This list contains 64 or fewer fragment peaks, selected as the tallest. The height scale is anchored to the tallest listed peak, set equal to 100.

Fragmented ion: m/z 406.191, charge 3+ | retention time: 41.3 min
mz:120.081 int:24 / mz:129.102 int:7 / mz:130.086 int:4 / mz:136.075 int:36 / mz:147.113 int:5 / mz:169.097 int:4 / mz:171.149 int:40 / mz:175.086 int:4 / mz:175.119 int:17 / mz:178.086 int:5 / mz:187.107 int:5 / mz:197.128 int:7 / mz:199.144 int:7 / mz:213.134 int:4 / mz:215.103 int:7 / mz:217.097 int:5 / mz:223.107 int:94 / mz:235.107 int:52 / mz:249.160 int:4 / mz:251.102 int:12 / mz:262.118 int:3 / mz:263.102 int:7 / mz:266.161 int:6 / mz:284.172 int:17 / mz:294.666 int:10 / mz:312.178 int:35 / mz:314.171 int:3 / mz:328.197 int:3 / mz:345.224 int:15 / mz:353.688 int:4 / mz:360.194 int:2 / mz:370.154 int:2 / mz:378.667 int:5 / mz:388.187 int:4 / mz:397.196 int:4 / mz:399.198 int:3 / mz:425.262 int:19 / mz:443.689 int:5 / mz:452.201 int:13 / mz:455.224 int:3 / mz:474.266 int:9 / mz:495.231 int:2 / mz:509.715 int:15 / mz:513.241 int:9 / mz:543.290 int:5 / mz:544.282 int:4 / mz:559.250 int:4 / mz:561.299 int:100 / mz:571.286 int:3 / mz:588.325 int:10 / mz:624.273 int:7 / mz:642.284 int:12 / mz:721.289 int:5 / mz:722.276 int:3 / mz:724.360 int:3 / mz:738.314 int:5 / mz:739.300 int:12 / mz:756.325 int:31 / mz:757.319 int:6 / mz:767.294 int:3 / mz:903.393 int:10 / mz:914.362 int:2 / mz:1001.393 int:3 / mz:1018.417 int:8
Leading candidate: VVDFNENDHK
Reliability: confident, 99%
Lower-ranked matches: none in contention
Modified residues: none
Chemical formula: C52H77N15O19
Share of listed intensity explained: 34%
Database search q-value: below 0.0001
From protein: 4-hydroxy-3-methylbut-2-enyl diphosphate reductase (ispH, C0D1C6)
Residues: 622-631
Neutral mass: 1215.551 Da
Order taken from the database: none
Labelled peaks:
m/z 120.081: immonium F
m/z 129.102: y1-18
m/z 130.086: y1-17
m/z 147.113: y1
m/z 171.149: a2
m/z 199.144: b2
m/z 266.161: y2-18
m/z 284.172: y2
m/z 314.171: b3
m/z 370.154: y6-17^2
m/z 378.667: y6^2
m/z 399.198: y3
m/z 443.689: y7-17^2
m/z 452.201: y7^2
m/z 495.231: y4-18
m/z 509.715: y8^2
m/z 513.241: y4
m/z 559.250: y9^2
m/z 624.273: y5-18
m/z 642.284: y5
m/z 738.314: y6-18
m/z 739.300: y6-17
m/z 756.325: y6
m/z 903.393: y7
m/z 1001.393: y8-17
m/z 1018.417: y8
Probable second peptide in the scan: SYSEGLR [z=2] - y1 175.119, b2 251.102, y3 345.224, y4 474.266, y5 561.299, y6 724.360

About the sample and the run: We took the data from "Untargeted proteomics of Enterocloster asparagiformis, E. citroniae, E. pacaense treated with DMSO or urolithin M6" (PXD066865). Experimental condition: material: cell lysate; treatment: vehicle (DMSO); time: 4 h. Proteins were digested with trypsin. Acquisition instrument: Orbitrap Fusion.